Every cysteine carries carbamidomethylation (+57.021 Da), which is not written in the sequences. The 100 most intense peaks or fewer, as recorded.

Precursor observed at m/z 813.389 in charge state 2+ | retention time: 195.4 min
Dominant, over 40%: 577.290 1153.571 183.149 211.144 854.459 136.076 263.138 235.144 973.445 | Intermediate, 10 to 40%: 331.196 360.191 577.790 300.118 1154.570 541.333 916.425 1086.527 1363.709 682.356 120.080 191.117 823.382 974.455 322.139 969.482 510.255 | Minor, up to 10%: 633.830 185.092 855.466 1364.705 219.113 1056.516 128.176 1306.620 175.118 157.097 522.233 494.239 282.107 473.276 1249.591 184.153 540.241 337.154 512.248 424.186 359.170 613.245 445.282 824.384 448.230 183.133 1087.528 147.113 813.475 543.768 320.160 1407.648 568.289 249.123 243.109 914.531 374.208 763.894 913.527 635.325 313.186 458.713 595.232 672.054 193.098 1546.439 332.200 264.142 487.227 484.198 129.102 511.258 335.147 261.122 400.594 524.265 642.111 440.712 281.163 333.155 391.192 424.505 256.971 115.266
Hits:
1) AFTGYLGPNQESWR, probability 0.99
Formula: C74H104N20O22 | Theoretical neutral mass: 1624.7634 Da | Bonds covered: 8 of 13 | Order taken from the database: A1-F2, P8-E11, S12-W13
Peak identities:
  136.076 immonium Y
  973.445 y8
  916.425 y7
  1086.527 y9
  120.080 immonium F
  191.117 a2
  974.455 y8 iso1
  322.139 internal TGY
  219.113 b2
  1306.620 y11
  175.118 y1
  522.233 b5-H2O
  1249.591 y10
  540.241 b5
  512.248 a5
  359.170 b4-H2O
  448.230 y3
  1087.528 y9 iso1
  543.768 y9 2+
  320.160 b3
  1407.648 y12
  635.325 b6-H2O
  458.713 y7 2+
  487.227 y8 2+
Probable co-eluting peptide: VYPLPSDPSEPLPSK (2+), giving y1 147.113, b2 263.138, y3 331.196, b3 360.191, b4 473.276, y5 541.333, y8 854.459, y9 969.482, y10 1056.516, y11 1153.571, y13 1363.709

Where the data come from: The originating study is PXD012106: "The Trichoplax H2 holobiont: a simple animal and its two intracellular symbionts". In terms of species, the sample is from Trichoplax sp. H2. Sample details: material: whole animals. Proteins were cut into peptides with trypsin. Instrument and fragmentation method: Q Exactive, HCD.